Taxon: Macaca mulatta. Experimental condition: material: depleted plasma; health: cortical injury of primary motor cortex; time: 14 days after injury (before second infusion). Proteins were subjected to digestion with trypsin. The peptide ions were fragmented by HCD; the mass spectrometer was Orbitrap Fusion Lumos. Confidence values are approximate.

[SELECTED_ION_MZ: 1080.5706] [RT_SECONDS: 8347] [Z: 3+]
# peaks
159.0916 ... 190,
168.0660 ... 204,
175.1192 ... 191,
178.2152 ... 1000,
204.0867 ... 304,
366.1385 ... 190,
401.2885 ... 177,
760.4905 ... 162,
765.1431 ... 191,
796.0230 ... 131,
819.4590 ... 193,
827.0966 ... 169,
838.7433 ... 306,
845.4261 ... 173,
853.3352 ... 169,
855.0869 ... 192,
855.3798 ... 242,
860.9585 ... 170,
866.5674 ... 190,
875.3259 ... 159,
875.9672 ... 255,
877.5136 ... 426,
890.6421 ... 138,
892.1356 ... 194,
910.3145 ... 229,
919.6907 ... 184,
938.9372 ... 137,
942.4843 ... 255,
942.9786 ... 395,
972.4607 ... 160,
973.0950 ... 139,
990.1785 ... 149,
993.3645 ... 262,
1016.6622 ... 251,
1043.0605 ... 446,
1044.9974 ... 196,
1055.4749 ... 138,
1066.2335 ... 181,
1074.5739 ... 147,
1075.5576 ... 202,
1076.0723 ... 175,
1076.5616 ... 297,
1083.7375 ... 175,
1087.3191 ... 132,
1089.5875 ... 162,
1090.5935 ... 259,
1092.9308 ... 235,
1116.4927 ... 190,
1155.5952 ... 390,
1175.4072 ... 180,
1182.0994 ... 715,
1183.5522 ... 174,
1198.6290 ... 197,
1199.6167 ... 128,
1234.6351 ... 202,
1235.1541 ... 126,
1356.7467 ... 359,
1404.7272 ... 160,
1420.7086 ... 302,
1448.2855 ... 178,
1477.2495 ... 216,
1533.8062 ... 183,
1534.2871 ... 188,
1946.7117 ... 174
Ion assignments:
175.1192  y1 +R
401.2885  y3 +LL
877.5136  y7
1089.5875  y9 +PD
1356.7467  y12 +GPI
1043.0605  y18^2+
1155.5952  b12
942.4843  b18^2+
1076.0723  b21^2+ +GPI
1182.0994  b23^2+ +PD
1198.6290  y21-NH3^2+
1074.5739  prec-H2O^3+
159.0916  W immonium
942.9786  b18^2+ iso1
Candidate peptides:
  AAWSGAVLAGRDAVLRC[Carbamidomethyl]EGPIPDVTFELLR (0.60)
Measured neutral mass: 3238.690 Da